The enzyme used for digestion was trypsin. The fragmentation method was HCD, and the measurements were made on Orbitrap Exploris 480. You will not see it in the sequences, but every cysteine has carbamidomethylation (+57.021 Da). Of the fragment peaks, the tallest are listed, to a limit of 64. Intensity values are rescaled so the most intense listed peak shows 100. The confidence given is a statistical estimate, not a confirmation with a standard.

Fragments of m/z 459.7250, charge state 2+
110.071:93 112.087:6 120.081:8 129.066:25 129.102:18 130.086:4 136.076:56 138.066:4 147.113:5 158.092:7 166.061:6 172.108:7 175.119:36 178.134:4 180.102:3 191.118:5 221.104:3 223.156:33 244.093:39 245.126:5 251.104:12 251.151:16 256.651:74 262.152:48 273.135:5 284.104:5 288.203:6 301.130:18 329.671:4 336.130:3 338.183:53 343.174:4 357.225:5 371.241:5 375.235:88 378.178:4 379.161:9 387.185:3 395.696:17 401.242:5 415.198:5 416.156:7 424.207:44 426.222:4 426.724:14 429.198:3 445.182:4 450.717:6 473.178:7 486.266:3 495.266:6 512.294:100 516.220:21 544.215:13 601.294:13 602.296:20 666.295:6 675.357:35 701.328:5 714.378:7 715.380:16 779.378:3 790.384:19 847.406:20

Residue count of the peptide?
8 amino acid residues.

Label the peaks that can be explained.
y1 (175.12); y2 (262.15); y3 (375.24); y4 (512.29); y4(2+) (256.65); y5 (675.36); y5(2+) (338.18); y6 (790.38); y6(2+) (395.70); y7 (847.41); y7(2+) (424.21); b2 (129.07); b3 (244.09); b5 (544.22); y1-NH3 (158.09); y2-NH3 (245.13); y3-H2O (357.23); y4-NH3 (495.27); y5-NH3(2+) (329.67); y6-NH3(2+) (387.19); y7-H2O(2+) (415.20); a5 (516.22); parent-H2O(2+) (450.72); int. HI-CO (223.16); int. HI (251.15); int. YH-CO (273.14); int. YH (301.13); int. DYH (416.16); int. GDYH (473.18); imm H (110.07); imm R-NH3 (112.09); imm Y (136.08)

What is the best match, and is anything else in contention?
AGDYHISR
Posterior probability: 0.99

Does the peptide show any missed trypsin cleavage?
Missed sites: 0.

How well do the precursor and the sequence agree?
The m/z calculates to 459.7250, so the error is -0.1 ppm.

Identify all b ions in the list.
b2, b3 and b5.